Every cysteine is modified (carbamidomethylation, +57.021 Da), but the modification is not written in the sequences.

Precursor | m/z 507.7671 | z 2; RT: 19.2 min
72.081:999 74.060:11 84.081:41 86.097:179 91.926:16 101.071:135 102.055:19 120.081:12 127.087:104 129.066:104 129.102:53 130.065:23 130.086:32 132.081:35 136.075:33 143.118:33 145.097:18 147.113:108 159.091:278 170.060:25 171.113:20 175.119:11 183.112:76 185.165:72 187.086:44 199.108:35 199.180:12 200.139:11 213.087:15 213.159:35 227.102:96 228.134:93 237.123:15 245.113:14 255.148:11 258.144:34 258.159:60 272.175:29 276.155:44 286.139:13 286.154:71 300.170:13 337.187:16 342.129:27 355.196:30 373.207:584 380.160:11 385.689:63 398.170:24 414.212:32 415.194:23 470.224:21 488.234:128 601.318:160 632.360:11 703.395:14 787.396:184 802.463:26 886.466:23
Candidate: GAVWLDPEK
Chance of being right: 99%
Elemental formula: C47H71N11O14; Matched intensity: 85%; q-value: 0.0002; Protein: Tyrosine--tRNA ligase (tyrS, L7VLL2); Organism: Thermoclostridium stercorarium; Residues the ladder does not order: G1-A2
Peak annotations:
72.081 999 imm V
74.060 11 none
84.081 41 imm K-NH3
86.097 179 imm L/I
91.926 16 none
101.071 135 a2
102.055 19 imm E
120.081 12 none
127.087 104 none
129.066 104 b2
129.102 53 y1-H2O
130.065 23 none
130.086 32 y1-NH3
132.081 35 none
136.075 33 none
143.118 33 AV-CO internal
145.097 18 none
147.113 108 y1
159.091 278 imm W
170.060 25 none
171.113 20 AV internal
175.119 11 none
183.112 76 none
185.165 72 none
187.086 44 none
199.108 35 PE-CO internal
199.180 12 none
200.139 11 a3
213.087 15 DP internal
213.159 35 none
227.102 96 PE internal
228.134 93 b3
237.123 15 none
245.113 14 none
255.148 11 none
258.144 34 y2-H2O
258.159 60 VW-CO internal
272.175 29 WL-CO internal
276.155 44 y2
286.139 13 none
286.154 71 VW internal
300.170 13 WL internal
337.187 16 none
342.129 27 DPE internal
355.196 30 y3-H2O
373.207 584 y3
380.160 11 none
385.689 63 y6-NH3++
398.170 24 none
414.212 32 b4
415.194 23 WLD internal
470.224 21 y4-H2O
488.234 128 y4
601.318 160 y5
632.360 11 none
703.395 14 none
787.396 184 y6
802.463 26 none
886.466 23 y7

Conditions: Experimental condition: organism: SEM1b microbial consortium (Ruminiclostridium thermocellum, Coprothermobacter proteolyticus, Methanothermobacter thermautotrophicus and others); material: cells from culture; medium: spruce cellulose medium; time: 18 h. Cleavage enzyme: trypsin. Instrument = Q Exactive; fragmentation = HCD.